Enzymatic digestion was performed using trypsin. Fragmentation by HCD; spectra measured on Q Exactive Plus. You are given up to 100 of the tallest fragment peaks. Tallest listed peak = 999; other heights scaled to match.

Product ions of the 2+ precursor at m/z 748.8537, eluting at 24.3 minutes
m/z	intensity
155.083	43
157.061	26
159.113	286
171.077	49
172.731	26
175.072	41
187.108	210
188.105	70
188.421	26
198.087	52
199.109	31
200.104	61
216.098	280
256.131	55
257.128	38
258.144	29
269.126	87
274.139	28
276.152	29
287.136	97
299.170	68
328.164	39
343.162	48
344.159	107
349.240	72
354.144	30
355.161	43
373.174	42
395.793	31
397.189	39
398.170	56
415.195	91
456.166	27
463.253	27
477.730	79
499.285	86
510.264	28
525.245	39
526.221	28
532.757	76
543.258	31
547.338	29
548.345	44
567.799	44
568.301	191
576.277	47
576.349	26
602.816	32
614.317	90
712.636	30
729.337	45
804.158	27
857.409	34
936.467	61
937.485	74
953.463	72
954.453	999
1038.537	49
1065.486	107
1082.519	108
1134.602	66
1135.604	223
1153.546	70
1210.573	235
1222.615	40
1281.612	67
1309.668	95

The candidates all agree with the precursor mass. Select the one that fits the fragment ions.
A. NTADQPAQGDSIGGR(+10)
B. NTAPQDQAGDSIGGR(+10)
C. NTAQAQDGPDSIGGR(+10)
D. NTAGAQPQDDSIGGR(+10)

Answer: D, NTAGAQPQDDSIGGR(+10). The number of matched b and y ions is 7 for A, 7 for B, 9 for C and 16 for D.

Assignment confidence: 0.99
Fragment annotation:
m/z 954.453: y9+
m/z 216.098: b2+
m/z 1210.573: y12+
m/z 1082.519: y10+
m/z 1065.486: y10-NH3+
m/z 344.159: b4+
m/z 287.136: b3+
m/z 415.195: b5+
m/z 614.317: y6+
m/z 269.126: b3-H2O+
m/z 499.285: y5+
m/z 477.730: y9++
m/z 532.757: y10-H2O++
m/z 188.105: a2+
m/z 1153.546: y11+
m/z 299.170: y3+
m/z 1281.612: y13+
m/z 200.104: internal AQ
m/z 398.170: b5-NH3+
m/z 198.087: b2-H2O+
m/z 729.337: y7+
m/z 373.174: internal DSIG
m/z 525.245: b6-H2O+
m/z 397.189: b5-H2O+
m/z 328.164: internal AGAQ
m/z 857.409: y8+
m/z 543.258: b6+
m/z 258.144: internal SIG
m/z 526.221: b6-NH3+